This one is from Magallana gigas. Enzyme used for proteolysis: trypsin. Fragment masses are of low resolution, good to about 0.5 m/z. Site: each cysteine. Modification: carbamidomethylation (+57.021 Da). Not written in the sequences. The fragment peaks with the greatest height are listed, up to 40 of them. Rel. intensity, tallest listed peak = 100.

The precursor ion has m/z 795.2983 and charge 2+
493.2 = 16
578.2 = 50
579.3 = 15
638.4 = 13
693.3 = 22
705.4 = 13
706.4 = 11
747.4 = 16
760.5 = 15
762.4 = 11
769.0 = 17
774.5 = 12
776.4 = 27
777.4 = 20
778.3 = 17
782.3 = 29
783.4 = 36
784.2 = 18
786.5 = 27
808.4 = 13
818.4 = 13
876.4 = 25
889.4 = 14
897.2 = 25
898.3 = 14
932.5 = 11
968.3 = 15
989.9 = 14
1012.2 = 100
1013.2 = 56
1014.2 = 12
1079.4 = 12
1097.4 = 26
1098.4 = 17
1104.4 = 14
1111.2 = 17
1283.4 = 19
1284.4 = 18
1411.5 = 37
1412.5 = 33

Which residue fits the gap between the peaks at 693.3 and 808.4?
The residue mass of aspartate (D) is 115.0, which matches the gap of 115.1.

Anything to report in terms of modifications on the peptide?
No, none.

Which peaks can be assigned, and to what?
493.2 -> y3; 578.2 -> b5; 579.3 -> b5 iso1; 693.3 -> b6; 782.3 -> y5; 786.5 -> parent-H2O++; 808.4 -> b7; 897.2 -> y6; 898.3 -> y6 iso1; 968.3 -> b8; 1012.2 -> y7; 1013.2 -> y7 iso1; 1079.4 -> b9-H2O; 1097.4 -> b9; 1098.4 -> b9 iso1; 1111.2 -> y8; 1283.4 -> b10; 1284.4 -> b10 iso1; 1411.5 -> b11; 1412.5 -> b11 iso1

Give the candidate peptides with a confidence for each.
YSDLVDDCEWQC
Probability correct: 0.99

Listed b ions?
b5, b6, b7, b8, b9, b10 and b11.

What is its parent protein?
NTR domain-containing protein (A0A8W8J5S8), residues 178 to 189 (shared; other genes: 2).

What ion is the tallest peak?
At m/z 1012.2: y7, corresponding to the last 7 residues (DDCEWQC), charge 1+.